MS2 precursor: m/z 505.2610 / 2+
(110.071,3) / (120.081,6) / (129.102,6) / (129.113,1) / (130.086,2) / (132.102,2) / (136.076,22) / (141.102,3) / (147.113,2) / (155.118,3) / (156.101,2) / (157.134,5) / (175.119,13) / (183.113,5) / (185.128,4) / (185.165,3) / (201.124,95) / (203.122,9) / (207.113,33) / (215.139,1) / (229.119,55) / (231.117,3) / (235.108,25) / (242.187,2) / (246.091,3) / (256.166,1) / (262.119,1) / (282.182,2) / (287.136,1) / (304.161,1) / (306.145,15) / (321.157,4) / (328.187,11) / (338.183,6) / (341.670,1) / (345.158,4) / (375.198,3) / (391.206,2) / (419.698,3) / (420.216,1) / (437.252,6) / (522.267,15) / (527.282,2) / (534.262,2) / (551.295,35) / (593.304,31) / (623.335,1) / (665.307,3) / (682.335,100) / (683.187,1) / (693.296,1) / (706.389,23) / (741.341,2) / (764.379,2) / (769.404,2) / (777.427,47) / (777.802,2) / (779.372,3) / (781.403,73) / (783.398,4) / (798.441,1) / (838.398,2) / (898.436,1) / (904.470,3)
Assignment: DLVMNVYR - very high, 99%
Modified residues: none
Monoisotopic mass: 1008.5063 Da
Error: +1.2 ppm
Matched intensity: 62%
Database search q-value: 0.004
Protein: Fatty acid synthase (Fasn, P19096)
Protein's organism: Mus musculus
Measured neutral mass: 1008.507 Da
Peptide ends: one end was not made by the enzyme
Annotation:
| m/z | ion |
|---|---|
| 682.34 | y5 |
| 201.12 | a2 |
| 781.40 | y6 |
| 229.12 | b2 |
| 551.30 | y4 |
| 136.08 | immonium Y |
| 175.12 | y1 |
| 328.19 | b3 |
| 203.12 | internal-VM-CO |
| 338.18 | y2 |
| 437.25 | y3 |
| 321.16 | y2-NH3 |
| 345.16 | internal-VMN |
| 246.09 | internal-MN |
| 665.31 | y5-NH3 |
| 231.12 | internal-VM |
| 391.21 | y6^2+ |
| 764.38 | y6-NH3 |
| 534.26 | y4-NH3 |
| 341.67 | y5^2+ |
| 129.11 | immonium R |

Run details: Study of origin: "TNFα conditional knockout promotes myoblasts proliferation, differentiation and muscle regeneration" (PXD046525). organism=Mus musculus. Conditions of this sample: material: primary myoblasts; genotype: floxed control (Tnf flox); time: 2 days differentiation; extract: cytoplasmic protein fraction. The enzyme used for digestion was trypsin. Spectra were acquired by HCD fragmentation; the instrument was Orbitrap Exploris 480.